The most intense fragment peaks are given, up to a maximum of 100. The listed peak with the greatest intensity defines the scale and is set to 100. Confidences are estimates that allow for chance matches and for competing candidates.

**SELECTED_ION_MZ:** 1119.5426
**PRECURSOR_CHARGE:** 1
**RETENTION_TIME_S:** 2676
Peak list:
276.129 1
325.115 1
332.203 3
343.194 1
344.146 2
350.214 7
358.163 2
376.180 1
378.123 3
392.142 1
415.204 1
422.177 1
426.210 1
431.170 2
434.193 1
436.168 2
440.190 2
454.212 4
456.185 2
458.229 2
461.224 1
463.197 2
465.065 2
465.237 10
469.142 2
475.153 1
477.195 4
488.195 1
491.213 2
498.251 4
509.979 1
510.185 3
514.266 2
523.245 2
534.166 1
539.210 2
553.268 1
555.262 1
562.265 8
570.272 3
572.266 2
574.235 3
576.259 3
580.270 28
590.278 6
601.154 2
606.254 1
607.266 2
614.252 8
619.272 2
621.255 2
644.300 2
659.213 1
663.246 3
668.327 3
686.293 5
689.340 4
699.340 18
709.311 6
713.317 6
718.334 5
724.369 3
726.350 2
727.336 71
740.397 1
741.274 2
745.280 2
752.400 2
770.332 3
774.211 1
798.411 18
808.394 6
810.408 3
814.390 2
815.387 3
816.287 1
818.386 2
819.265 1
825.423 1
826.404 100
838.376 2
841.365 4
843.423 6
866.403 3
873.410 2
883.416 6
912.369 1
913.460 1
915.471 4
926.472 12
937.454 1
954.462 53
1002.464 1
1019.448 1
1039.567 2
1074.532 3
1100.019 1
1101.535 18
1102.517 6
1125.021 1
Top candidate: HVIDDFVQF
Confidence in the match: high
Elemental formula: C53H74N12O15; Precursor error: -3.9 ppm; Explained intensity: 67%; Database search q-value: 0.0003; Protein match: Endoribonuclease Dicer (DICER1, Q9UPY3); Organism: Homo sapiens; Precursor neutral mass: 1118.535 Da; Residues the ladder does not order: H1-V2
Fragment matches: 276.13 y2-18, 344.15 internal-IDD, 350.21 b3, 378.12 internal-DDF, 465.24 b4, 477.20 internal-DDFV, 491.21 internal-IDDF, 523.25 y4-17, 562.27 b5-18, 580.27 b5, 699.34 a6, 727.34 b6, 770.33 y6, 798.41 a7, 808.39 b7-18, 826.40 b7, 883.42 y7, 926.47 a8, 954.46 b8, 1101.54 p-18, 1102.52 p-17

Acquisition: Sample source (organism): Homo sapiens. Sample conditions: material: pleural effusion cells; clinical group: epithelioid malignant pleural mesothelioma; extract: HLA class I peptides (W6/32 immunoprecipitation). The peptides went into the measurement without being digested by a protease. The instrument was Bruker Daltonics timsTOF series.